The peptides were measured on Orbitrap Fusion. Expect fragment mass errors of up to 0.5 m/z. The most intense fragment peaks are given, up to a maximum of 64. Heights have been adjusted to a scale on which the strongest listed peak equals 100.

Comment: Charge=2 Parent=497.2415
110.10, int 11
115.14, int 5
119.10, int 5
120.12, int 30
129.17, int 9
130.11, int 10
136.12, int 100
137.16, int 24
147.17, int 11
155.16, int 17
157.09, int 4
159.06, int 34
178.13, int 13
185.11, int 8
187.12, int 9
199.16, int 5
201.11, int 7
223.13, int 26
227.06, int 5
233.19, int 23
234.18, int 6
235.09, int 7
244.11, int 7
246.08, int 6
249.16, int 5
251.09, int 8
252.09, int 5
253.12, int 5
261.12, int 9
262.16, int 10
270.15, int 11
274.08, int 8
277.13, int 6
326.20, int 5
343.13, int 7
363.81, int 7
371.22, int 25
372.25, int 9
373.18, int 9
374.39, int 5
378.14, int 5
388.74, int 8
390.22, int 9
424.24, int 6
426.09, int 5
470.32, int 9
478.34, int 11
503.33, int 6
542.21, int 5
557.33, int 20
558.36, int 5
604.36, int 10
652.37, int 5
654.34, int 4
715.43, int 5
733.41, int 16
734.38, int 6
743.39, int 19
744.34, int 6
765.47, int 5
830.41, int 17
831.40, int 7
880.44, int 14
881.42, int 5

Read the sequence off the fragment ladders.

The precursor at m/z 497.2415, charge 2+, has a neutral mass of 992.468 Da.

y ladder (C-terminus first), start = water + proton (19.018):
y? 155.16: +136.14 = a gap, left open
y? 270.15: +114.99 = D
y? 371.22: +101.07 = T
y? 470.32: +99.10 = V
y? 557.33: +87.01 = S
y? 743.39: +186.06 = W
y? 830.41: +87.02 = S
Gap from the last y ion to MH+: 163.07 = Y

So far the sequence reads YSWSVTD[136.14], with masses in place of the unread parts.

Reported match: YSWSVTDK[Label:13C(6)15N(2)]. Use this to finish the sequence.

The gap of 136.14 is K[Label:13C(6)15N(2)], calculated 136.109.
Its calculated mass is 992.469 Da, and the precursor gives 992.468.

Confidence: 0.99
Peak assignments: imm. W 159.06 | a2 223.13 | y3 371.22 | b2-H2O 233.19 | y5 557.33 | y6 743.39 | y1 155.16 | y7 830.41 | y2 270.15 | y4 470.32 | b2 251.09 | y7 iso1 831.40 | y6 iso1 744.34 | y2-NH3 253.12 | y5 iso1 558.36